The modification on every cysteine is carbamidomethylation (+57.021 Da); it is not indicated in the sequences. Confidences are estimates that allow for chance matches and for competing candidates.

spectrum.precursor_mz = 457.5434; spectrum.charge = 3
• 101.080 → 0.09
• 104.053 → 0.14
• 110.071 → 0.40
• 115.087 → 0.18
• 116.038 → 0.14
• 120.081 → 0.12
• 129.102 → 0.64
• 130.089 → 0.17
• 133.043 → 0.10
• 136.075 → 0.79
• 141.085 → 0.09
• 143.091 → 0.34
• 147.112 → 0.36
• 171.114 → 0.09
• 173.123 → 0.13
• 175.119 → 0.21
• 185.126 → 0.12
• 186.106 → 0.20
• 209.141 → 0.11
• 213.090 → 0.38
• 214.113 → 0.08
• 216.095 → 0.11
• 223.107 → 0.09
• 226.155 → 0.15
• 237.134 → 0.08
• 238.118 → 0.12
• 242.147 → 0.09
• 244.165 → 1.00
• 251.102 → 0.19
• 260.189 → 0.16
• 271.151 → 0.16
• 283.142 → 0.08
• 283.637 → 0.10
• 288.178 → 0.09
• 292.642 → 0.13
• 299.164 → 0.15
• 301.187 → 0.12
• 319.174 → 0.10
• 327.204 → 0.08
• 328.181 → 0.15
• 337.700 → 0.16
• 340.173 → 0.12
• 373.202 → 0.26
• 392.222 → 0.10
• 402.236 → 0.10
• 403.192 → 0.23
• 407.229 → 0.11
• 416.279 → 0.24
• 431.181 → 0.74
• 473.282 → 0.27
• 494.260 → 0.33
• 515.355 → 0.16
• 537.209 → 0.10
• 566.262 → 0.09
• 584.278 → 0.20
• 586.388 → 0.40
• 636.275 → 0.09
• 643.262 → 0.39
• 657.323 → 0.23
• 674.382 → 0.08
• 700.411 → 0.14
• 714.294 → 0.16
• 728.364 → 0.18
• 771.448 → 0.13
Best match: RNCPDAYSYPK
Reliability: 0.99
PTMs: only the fixed ones | Monoisotopic mass: 1369.6085 Da | Share of listed intensity explained: 43% | Bond coverage: 8 of 10 | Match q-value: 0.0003
Peak labels: 129.102 (y1-H2O), 130.089 (y1-NH3), 133.043 (immonium C(cam)), 136.075 (immonium Y), 147.112 (y1), 216.095 (b3 2+), 226.155 (y2-H2O), 244.165 (y2), 271.151 (b2), 407.229 (y3), 431.181 (b3), 494.260 (y4), 643.262 (b5), 657.323 (y5), 714.294 (b6), 728.364 (y6)

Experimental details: The sample was sourced from Musa AAB Group. Fruit pulp proteomes of two plantain banana cultivars were followed from bunch emergence to maturity to study starch and sugar synthesis and breakdown. Five plants per cultivar were sampled repeatedly, one fruit per plant, at successive weeks after bunch emergence (6 to 12 weeks analysed by proteomics), combined with metabolite quantification and flux modelling. The sample: material: fruit pulp; extract: phenol extraction, ammonium acetate precipitation, tryptic digest. Protein cleavage by trypsin. Run on Q Exactive.